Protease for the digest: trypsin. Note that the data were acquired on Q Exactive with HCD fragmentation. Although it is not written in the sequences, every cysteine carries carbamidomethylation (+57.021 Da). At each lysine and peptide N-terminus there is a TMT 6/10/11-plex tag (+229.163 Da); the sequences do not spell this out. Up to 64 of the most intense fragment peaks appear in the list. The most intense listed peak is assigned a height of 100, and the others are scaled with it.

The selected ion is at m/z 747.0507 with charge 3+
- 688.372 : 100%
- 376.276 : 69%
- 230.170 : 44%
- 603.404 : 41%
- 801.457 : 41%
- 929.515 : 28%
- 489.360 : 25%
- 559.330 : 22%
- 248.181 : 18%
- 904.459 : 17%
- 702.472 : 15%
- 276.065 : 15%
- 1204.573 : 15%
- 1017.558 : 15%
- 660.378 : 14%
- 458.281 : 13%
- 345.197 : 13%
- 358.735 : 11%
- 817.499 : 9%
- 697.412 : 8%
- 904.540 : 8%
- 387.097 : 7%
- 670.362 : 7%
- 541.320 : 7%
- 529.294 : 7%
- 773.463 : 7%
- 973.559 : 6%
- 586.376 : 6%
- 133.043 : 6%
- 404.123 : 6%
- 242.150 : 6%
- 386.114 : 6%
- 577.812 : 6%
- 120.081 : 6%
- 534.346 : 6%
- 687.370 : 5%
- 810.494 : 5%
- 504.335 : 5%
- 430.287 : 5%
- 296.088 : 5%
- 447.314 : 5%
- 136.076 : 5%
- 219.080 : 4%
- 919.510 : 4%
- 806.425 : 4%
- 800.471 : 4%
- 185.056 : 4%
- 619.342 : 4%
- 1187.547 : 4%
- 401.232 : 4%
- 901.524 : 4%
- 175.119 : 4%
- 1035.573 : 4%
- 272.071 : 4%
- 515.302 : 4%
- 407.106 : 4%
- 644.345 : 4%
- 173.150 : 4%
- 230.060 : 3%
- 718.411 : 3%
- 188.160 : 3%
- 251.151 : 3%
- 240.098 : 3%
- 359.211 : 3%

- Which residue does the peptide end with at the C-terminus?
  Lysine, i.e. K.

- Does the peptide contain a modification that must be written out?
  No, none.

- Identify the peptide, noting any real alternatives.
  DLTEIQCDMSDVNLK
Chance of being right: 0.99
Close rivals: none

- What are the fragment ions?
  [(688.372, "b4"), (376.276, "y1"), (230.170, "tag ion"), (603.404, "y3"), (801.457, "b5"), (929.515, "b6"), (489.360, "y2"), (559.330, "b3"), (702.472, "y4"), (276.065, "internal CD"), (1204.573, "b8"), (1017.558, "y7-H2O"), (660.378, "a4"), (458.281, "b2"), (345.197, "b1"), (817.499, "y5"), (904.540, "y6"), (670.362, "b4-H2O"), (541.320, "b3-H2O"), (773.463, "a5"), (586.376, "y3-NH3"), (133.043, "imm(C(cam))"), (404.123, "internal QCD"), (242.150, "internal IQ"), (430.287, "a2"), (219.080, "internal MS"), (800.471, "y5-NH3"), (1187.547, "b8-NH3"), (901.524, "a6"), (1035.573, "y7"), (407.106, "internal CDM")]

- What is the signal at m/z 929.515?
  The ion b6 gives the peak at m/z 929.515; it corresponds to the first 6 residues (DLTEIQ), charge 1+.

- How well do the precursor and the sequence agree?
  Calculation gives m/z 747.0499, hence an error of +1.1 ppm.